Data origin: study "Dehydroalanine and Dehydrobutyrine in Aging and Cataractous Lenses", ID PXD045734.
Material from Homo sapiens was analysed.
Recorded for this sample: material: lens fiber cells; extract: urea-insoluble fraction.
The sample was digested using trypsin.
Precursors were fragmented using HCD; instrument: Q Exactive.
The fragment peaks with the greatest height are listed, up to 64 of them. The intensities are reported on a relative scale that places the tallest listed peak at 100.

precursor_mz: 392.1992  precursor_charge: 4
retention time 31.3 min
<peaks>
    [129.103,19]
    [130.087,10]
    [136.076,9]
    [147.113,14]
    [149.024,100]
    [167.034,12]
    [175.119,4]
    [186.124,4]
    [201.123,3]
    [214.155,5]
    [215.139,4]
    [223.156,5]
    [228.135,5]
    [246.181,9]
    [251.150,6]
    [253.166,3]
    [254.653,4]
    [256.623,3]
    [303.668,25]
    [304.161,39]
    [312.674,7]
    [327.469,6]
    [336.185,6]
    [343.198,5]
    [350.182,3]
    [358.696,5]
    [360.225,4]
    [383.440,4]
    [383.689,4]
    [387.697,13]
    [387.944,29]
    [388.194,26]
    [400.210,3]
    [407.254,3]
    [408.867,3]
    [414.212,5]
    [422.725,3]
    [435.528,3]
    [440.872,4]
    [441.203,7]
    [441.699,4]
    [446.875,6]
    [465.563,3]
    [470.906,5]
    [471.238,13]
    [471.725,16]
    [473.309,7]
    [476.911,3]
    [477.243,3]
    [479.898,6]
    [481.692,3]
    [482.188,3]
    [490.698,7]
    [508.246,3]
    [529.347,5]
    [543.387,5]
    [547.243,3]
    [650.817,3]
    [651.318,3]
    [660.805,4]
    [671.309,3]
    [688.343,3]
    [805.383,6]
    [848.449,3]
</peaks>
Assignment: HLREYQDLLNVK and a calcium ion in place of two protons (+37.947 Da), position not fixed by the fragments
Probability correct: 90%
Observed mass: 1564.768 Da
Assignments:
<peaks>
    [129.103,19] (y1-H2O)
    [130.087,10] (y1-NH3)
    [136.076,9] (immonium Y)
    [147.113,14] (y1)
    [149.024,100] (?)
    [167.034,12] (?)
    [175.119,4] (?)
    [186.124,4] (?)
    [201.123,3] (?)
    [214.155,5] (?)
    [215.139,4] (?)
    [223.156,5] (a2)
    [228.135,5] (?)
    [246.181,9] (y2)
    [251.150,6] (b2)
    [253.166,3] (?)
    [254.653,4] (?)
    [256.623,3] (?)
    [303.668,25] (?)
    [304.161,39] (?)
    [312.674,7] (?)
    [327.469,6] (b7+++)
    [336.185,6] (?)
    [343.198,5] (y3-NH3)
    [350.182,3] (b5++)
    [358.696,5] (?)
    [360.225,4] (y3)
    [383.440,4] (?)
    [383.689,4] (?)
    [387.697,13] (precursor-H2O++++)
    [387.944,29] (precursor-NH3++++)
    [388.194,26] (precursor-NH3++++ 13C)
    [400.210,3] (?)
    [407.254,3] (b3)
    [408.867,3] (?)
    [414.212,5] (b6++)
    [422.725,3] (?)
    [435.528,3] (?)
    [440.872,4] (b10+++)
    [441.203,7] (b10+++ 13C)
    [441.699,4] (?)
    [446.875,6] (?)
    [465.563,3] (?)
    [470.906,5] (?)
    [471.238,13] (?)
    [471.725,16] (?)
    [473.309,7] (y4)
    [476.911,3] (y11+++)
    [477.243,3] (y11+++ 13C)
    [479.898,6] (?)
    [481.692,3] (b7-H2O++)
    [482.188,3] (b7-NH3++)
    [490.698,7] (b7++)
    [508.246,3] (?)
    [529.347,5] (?)
    [543.387,5] (?)
    [547.243,3] (b8++)
    [650.817,3] (?)
    [651.318,3] (?)
    [660.805,4] (b10++)
    [671.309,3] (?)
    [688.343,3] (?)
    [805.383,6] (?)
    [848.449,3] (?)
</peaks>